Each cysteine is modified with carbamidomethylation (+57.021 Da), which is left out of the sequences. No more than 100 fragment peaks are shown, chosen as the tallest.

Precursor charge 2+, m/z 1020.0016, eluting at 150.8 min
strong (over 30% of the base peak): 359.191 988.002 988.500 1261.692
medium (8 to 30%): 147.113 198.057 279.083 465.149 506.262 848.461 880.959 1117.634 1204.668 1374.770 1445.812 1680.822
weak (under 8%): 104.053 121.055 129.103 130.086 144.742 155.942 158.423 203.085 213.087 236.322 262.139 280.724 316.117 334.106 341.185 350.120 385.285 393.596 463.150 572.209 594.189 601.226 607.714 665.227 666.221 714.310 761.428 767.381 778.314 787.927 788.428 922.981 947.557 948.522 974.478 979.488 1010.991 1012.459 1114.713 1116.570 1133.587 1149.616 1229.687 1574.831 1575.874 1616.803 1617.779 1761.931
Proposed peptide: M(ox)MADEALGSGLVSRVFPDK
Estimated probability: 55%
Lower-ranked matches: MM(ox)ADEALGSGLVSRVFPDK (confidence 45%)
The peaks do not settle the modification site.
Protein: Delta(3,5)-Delta(2,4)-dienoyl-CoA isomerase, mitochondrial (ECH1, Q13011); Location: 232-250; Taxon: Homo sapiens; Neutral mass: 2037.989 Da
Peak labels for the leading candidate: 104.053 is immonium M | 129.103 is y1-H2O | 130.086 is y1-NH3 | 147.113 is y1 | 203.085 is MA internal | 213.087 is PD internal | 262.139 is y2 | 279.083 is b2 | 341.185 is y3-H2O | 350.120 is b3 | 359.191 is y3 | 465.149 is b4 | 506.262 is y4 | 594.189 is b5 | 601.226 is b6-CH4SO | 665.227 is b6 | 714.310 is b7-CH4SO | 761.428 is y6 | 767.381 is b15++ | 778.314 is b7 | 787.927 is y15++ | 788.428 is y15++ isotope | 848.461 is y7 | 880.959 is y17++ | 988.002 is parent-CH4SO++ | 988.500 is parent-CH4SO++ isotope | 1010.991 is parent-H2O++ | 1117.634 is y10 | 1204.668 is y11 | 1261.692 is y12 | 1374.770 is y13 | 1445.812 is y14 | 1616.803 is b16-CH4SO | 1680.822 is b16

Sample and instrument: This one is from Homo sapiens. Recorded for this sample: method: Q Exactive, LC-MS/MS. The proteins underwent trypsin digestion. Fragmentation mode: HCD.